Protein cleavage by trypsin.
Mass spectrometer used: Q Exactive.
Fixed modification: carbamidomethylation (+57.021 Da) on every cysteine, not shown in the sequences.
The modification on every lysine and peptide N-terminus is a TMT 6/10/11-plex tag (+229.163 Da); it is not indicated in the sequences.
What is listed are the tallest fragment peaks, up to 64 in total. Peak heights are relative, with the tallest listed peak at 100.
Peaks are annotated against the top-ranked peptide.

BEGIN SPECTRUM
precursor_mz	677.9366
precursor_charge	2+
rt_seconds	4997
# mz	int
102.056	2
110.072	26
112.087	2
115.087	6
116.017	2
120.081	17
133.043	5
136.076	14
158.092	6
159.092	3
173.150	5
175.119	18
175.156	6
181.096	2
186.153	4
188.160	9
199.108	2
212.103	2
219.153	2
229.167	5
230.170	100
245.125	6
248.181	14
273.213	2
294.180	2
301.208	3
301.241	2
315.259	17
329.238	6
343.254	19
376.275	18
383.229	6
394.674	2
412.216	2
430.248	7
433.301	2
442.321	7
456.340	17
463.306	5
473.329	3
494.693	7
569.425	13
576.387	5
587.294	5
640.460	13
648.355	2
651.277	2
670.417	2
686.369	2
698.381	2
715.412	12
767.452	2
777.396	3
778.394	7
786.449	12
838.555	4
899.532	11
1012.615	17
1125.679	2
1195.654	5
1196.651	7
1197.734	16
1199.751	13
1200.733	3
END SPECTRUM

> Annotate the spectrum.
175.119 is y1 +R, 715.412 is y7, 786.449 is y8 +A, 899.532 is y9 +L, 1012.615 is y10 +L, 343.254 is b1 +I, 456.340 is b2 +L, 569.425 is b3 +L, 640.460 is b4 +A, 838.555 is b6 +PT, 158.092 is y1-NH3, 245.125 is y2-NH3, 698.381 is y7-NH3, 315.259 is a1, 383.229 is int LAPT, 112.087 is immonium R-NH3, 230.170 is whole tag

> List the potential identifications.
  ILLAPTLAASR - very high, 99%

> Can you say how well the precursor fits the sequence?
The m/z should be 677.9346 in theory, so the error is +2.9 ppm.

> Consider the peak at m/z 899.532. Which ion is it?
m/z 899.532 is y9: the last 9 residues (LAPTLAASR), charge 1+.

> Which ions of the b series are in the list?
b1, b2, b3, b4 and b6.